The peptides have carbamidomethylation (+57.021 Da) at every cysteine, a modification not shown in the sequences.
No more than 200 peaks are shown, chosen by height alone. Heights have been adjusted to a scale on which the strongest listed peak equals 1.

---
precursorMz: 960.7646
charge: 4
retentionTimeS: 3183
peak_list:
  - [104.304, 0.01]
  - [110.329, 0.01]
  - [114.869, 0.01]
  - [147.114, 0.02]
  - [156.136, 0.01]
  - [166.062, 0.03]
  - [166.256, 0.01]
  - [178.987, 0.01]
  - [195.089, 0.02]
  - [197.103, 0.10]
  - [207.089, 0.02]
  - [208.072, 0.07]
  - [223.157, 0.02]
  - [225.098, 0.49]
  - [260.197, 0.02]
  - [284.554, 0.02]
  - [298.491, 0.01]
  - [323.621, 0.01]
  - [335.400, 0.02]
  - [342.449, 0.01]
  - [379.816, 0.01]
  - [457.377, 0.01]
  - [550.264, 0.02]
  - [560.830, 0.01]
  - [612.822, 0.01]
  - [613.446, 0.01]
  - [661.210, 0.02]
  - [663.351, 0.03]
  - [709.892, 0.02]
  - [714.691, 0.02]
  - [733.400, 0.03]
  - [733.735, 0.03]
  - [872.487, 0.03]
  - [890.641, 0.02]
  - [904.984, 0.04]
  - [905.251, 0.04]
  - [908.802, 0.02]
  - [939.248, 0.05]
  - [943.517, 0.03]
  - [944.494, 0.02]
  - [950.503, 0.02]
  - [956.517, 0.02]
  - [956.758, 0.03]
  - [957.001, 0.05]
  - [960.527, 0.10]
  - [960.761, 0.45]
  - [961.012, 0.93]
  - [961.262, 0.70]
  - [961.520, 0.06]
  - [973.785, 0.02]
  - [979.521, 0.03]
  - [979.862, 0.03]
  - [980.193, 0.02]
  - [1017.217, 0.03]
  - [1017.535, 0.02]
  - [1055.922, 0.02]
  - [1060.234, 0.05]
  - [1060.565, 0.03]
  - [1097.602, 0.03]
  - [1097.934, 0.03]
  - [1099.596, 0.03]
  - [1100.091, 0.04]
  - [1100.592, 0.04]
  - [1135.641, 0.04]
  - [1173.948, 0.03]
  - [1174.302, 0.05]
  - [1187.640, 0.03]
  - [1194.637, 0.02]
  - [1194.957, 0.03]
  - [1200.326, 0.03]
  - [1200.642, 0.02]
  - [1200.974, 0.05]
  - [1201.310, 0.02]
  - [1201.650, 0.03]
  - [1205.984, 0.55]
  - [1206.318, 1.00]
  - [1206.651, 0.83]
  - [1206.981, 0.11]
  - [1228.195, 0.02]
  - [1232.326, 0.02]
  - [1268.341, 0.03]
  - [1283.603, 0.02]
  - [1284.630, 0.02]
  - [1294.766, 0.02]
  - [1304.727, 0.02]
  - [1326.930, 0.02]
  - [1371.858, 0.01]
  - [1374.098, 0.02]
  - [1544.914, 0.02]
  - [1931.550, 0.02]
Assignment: SHPDLLQLPRDLEQPSQAAGINLEIIRSEASSNLK
Chance of being right: 0.90
Not ruled out: nothing close
Modified residues: none
Molecular formula: C165H275N49O56
Calculated monoisotopic mass: 3839.0177 Da
Matched intensity: 80%
Bond coverage: 11 of 34
Measured neutral mass: 3839.029 Da
Stretches of unproven order: S1-H2, P3-L5, P9-Q14, P15-Q17, G20-I26, R27-N33
Annotated peaks:
mz,ion
147.11,y1
197.10,a2
207.09,b2-H2O
225.10,b2
260.20,y2
550.26,b5
663.35,b6
733.40,y21^3+
733.74,y21^3+ 13C
872.49,y16^2+
943.52,y18^2+
950.50,b26^3+
956.52,precursor-NH3^4+
960.76,precursor^4+
961.01,precursor^4+ 13C
961.26,precursor^4+ 13C2
961.52,precursor^4+ 13C3
979.52,y27^3+
979.86,y27^3+ 13C
980.19,y27^3+ 13C2
1017.22,y28^3+
1097.60,y30^3+
1097.93,y30^3+ 13C
1099.60,y21^2+
1100.09,y21^2+ 13C
1100.59,y21^2+ 13C2
1205.98,y33^3+
1206.32,y33^3+ 13C
1206.65,y33^3+ 13C2
1206.98,y33^3+ 13C3

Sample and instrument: Material from Homo sapiens was analysed. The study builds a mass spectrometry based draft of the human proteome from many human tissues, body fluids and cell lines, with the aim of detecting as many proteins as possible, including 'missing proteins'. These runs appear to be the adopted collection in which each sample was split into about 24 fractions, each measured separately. Cleaved with trypsin. Dissociation method: HCD.